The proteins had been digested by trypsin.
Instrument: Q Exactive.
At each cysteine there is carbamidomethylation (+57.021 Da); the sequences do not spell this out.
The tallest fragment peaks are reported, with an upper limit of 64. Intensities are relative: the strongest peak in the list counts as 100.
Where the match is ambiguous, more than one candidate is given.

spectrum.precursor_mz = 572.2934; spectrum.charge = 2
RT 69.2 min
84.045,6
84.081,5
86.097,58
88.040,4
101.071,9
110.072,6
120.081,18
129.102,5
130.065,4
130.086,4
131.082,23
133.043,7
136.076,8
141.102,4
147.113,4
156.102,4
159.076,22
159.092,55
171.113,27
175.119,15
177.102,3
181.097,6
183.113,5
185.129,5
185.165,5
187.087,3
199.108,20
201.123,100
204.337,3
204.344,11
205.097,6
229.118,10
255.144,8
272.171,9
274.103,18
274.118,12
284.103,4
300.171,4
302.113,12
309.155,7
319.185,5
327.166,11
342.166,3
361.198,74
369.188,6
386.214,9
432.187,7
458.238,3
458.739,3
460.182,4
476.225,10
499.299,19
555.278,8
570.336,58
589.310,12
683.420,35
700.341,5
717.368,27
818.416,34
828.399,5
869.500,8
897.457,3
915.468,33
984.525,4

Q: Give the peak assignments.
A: 175.119 is y1 +R; 361.198 is y2 +W; 476.225 is y3 +D; 589.310 is y4 +L; 717.368 is y5 +Q; 818.416 is y6 +T; 915.468 is y7 +P; 458.238 is y7++; 229.118 is b2 +DI; 555.278 is b5 +PTQ; 700.341 is y5-NH3; 897.457 is y7-H2O; 88.040 is a1; 201.123 is a2; 171.113 is internal PT-CO; 181.097 is internal PT-H2O; 199.108 is internal PT; 274.118 is internal DW-CO; 302.113 is internal DW; 309.155 is internal PTQ-H2O; 327.166 is internal PTQ; 84.045 is Q-NH3 immonium; 86.097 is L/I immonium; 101.071 is Q immonium; 159.092 is W immonium; 458.739 is y7++ M+1

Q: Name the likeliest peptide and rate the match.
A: DIPTQLDWR, very strong

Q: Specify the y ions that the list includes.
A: y1, y2, y3, y4, y5, y6 and y7.

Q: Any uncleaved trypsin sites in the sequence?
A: The peptide contains none.

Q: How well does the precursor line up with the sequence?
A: Calculation gives m/z 572.2933, hence an error of +0.2 ppm.